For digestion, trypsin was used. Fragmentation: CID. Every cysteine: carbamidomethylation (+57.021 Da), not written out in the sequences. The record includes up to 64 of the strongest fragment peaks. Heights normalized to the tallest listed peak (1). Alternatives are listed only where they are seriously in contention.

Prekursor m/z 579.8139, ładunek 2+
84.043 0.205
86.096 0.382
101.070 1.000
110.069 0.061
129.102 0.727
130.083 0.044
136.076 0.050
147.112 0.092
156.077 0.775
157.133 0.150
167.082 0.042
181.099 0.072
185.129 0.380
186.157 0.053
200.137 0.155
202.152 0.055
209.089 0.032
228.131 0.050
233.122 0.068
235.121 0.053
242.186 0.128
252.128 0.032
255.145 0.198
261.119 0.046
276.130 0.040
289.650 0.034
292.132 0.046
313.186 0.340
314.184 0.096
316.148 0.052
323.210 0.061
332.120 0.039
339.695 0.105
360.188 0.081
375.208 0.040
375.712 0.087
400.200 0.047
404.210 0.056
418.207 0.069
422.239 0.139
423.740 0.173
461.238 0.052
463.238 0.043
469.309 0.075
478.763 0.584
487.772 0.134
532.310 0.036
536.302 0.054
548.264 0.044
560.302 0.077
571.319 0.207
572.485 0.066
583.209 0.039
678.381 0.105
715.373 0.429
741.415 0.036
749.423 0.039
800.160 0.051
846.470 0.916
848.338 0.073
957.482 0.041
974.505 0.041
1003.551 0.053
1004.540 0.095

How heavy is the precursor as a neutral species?
Result 1157.613 Da; calc: (m/z − 1.00728) × 2.

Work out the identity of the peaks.
156.077 → y1 +H
255.145 → y2 +V
418.207 → y3 +Y
715.373 → y6 +PSL
422.239 → y7^2 +K
536.302 → y9^2 +DL
316.148 → b3 +SDL
741.415 → b7
1003.551 → b9 +YV
400.200 → y3-H2O
313.186 → KPS internal
461.238 → PSLY internal
86.096 → imm L/I
110.069 → imm H
136.076 → imm Y

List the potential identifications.
  SDLKPSLYVH (firm, 99%)

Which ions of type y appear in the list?
y1, y2, y3, y6, y7 and y9.